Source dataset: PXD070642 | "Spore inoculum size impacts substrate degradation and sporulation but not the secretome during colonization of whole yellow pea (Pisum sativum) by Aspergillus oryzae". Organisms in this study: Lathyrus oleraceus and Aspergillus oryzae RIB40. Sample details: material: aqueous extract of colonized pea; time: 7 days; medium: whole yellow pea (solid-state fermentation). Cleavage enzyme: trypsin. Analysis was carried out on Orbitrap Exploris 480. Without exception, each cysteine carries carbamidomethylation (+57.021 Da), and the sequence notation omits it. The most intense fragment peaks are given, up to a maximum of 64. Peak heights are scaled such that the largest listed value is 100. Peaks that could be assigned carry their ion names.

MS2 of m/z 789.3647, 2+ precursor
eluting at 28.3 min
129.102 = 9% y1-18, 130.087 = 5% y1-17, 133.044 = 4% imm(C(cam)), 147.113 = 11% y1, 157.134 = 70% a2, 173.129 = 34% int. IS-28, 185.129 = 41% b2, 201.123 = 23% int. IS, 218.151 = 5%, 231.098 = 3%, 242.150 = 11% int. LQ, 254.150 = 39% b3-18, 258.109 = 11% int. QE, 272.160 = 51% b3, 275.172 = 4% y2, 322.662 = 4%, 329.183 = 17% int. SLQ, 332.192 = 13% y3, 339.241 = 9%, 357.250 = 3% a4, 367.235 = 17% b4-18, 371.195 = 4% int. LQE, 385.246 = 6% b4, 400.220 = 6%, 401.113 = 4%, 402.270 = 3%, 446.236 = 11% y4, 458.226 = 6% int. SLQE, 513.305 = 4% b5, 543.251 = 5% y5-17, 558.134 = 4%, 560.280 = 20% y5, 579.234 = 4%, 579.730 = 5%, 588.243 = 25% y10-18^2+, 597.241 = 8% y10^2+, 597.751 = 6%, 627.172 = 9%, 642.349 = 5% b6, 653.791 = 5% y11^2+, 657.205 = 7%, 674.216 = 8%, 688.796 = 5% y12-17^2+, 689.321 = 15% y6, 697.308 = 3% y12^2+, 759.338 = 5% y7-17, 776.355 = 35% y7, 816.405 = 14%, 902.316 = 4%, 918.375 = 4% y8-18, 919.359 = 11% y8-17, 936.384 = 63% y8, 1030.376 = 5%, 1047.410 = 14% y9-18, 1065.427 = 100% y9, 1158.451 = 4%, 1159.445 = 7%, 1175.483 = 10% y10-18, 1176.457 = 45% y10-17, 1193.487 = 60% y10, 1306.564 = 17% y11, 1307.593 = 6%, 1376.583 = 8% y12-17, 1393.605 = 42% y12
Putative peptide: AISLQECSENNGQK (99%)
Modified residues: only the fixed ones; Formula: C62H104N20O26S; Error: -0.2 ppm; From protein: Probable alpha-galactosidase A (aglA, Q2UT06); Neutral mass: 1576.715 Da